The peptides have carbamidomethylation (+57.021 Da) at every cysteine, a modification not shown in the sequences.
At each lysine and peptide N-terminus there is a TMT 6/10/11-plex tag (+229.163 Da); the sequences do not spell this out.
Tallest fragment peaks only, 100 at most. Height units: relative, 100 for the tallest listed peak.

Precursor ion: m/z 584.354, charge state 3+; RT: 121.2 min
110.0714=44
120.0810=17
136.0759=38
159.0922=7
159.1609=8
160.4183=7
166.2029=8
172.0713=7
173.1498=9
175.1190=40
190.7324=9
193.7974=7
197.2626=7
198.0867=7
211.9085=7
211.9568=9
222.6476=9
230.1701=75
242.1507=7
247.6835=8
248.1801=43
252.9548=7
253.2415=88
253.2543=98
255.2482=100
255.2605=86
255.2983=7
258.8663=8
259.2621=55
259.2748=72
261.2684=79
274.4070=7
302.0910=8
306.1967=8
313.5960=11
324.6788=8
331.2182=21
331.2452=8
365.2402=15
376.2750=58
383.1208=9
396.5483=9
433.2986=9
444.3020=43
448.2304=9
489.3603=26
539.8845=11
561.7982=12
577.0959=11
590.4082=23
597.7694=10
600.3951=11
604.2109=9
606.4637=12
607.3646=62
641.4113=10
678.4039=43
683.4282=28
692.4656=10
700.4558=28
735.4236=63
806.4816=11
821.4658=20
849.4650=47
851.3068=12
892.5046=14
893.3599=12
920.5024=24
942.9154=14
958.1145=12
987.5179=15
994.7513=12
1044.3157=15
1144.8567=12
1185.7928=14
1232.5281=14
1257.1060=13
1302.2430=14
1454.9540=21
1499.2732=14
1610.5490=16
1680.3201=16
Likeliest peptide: TIYAGNAIQTLK
Probability: 99%
Elemental formula: C74[13C]8H137N17[15N]2O22 | Calculated monoisotopic mass: 1750.0395 Da | Matched intensity: 30% | Protein: Electron transfer flavoprotein subunit alpha (MGAL_10B018844, A0A8B6GN87) | Position in protein: 149-160 | Measured neutral mass: 1750.040 Da | Order not fixed by the main ion series: I8-Q9
Ions assigned:
376.28: y1
489.36: y2
590.41: y3
331.22: b1
444.30: b2
607.36: b3
678.40: b4
735.42: b5
849.47: b6
920.50: b7
700.46: y4-18
892.50: a7
136.08: imm Y
230.17: intact tag

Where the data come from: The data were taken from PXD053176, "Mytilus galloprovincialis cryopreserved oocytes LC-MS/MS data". Sample: Mytilus galloprovincialis. The sample: material: oocytes; multiplexed conditions: seawater control, DMSO 1.5 M, ethylene glycol 1.5 M, each cryoprotectant with flash freezing or monitored slow freezing; fraction: 7. Enzyme: trypsin. The mass spectrometer was LTQ Orbitrap Elite.